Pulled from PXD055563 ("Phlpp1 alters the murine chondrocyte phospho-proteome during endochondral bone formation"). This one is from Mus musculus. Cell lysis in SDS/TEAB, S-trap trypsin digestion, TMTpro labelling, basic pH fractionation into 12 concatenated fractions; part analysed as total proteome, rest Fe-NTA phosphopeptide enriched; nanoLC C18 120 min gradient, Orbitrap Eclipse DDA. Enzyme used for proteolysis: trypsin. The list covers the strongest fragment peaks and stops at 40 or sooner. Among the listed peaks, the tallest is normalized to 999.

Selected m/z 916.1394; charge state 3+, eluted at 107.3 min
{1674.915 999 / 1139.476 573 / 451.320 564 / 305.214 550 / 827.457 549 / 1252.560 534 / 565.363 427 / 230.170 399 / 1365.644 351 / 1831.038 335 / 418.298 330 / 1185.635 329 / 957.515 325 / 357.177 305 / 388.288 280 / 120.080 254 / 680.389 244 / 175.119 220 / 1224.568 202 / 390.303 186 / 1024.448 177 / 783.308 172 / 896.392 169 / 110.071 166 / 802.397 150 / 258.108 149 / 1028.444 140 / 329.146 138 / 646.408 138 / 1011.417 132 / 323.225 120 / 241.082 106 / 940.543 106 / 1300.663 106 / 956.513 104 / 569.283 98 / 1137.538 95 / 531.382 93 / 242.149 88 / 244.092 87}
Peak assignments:
451.320  y_1 +K[TMTpro]
565.363  y_2 +N
680.389  y_3 +D
827.457  y_4 +F
940.543  y_5 +I
357.177  b_3 +IDQ
1011.417  b_8
1139.476  b_9 +Q
1252.560  b_10 +L
1365.644  b_11 +I
1224.568  a_10
242.149  internal QL
244.092  internal DQ
258.108  internal QE
329.146  internal QEA
110.071  imm H
120.080  imm F
305.214  tag ion
Potential peptides:
1) IDQLEC[Carbamidomethyl]DHQLIQEALIFDNK[TMTpro]: 98%
Modified residues: carbamidomethylation on C6 and a TMTpro tag on K20
Molecular formula: C114[13C]7H193N29[15N]2O39S
Theoretical neutral mass: 2745.3968 Da
Explained intensity: 52%
Bonds covered: 10 of 19
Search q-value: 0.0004
Protein match: Alpha-actinin-1 (Actn1, Q7TPR4)
Taxon: Mus musculus
Measured neutral mass: 2745.396 Da
Residues whose order the peaks leave open: I1-Q3, L4-H8, Q12-L15